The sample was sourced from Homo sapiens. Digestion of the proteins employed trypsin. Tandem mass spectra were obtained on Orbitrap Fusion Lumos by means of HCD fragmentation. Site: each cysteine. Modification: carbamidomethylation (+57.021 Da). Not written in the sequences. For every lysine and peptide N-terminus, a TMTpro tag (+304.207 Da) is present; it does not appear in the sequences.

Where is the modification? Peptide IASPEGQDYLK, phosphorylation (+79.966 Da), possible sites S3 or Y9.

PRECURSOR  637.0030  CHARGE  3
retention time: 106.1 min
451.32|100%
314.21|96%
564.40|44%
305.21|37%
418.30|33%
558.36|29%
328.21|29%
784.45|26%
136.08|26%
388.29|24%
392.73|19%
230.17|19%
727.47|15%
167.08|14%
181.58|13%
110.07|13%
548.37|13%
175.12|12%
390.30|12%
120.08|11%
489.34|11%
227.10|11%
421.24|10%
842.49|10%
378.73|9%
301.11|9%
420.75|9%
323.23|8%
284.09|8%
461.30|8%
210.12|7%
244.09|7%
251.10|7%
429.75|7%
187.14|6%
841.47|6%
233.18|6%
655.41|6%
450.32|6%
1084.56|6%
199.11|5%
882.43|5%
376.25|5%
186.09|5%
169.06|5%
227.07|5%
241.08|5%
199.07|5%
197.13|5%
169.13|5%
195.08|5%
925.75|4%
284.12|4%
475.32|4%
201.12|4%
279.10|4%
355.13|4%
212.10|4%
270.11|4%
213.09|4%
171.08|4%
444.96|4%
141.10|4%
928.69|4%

site: S3 | peptide: IAS(ph)PEGQDYLK. y3 at 727.47, y4 at 842.49 and b5 at 882.43 can be explained by S3 but not by Y9.

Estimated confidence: 0.99
Peaks accounted for:
- 451.32: y1
- 564.40: y2
- 727.47: y3
- 842.49: y4
- 418.30: b1
- 489.34: b2
- 882.43: b5
- 558.36: b3-H3PO4
- 655.41: b4-H3PO4
- 784.45: b5-H3PO4
- 841.47: b6-H3PO4
- 1084.56: b8-H3PO4
- 390.30: a1
- 284.12: int(PEG)
- 301.11: int(GQD)
- 136.08: immonium Y
- 305.21: whole tag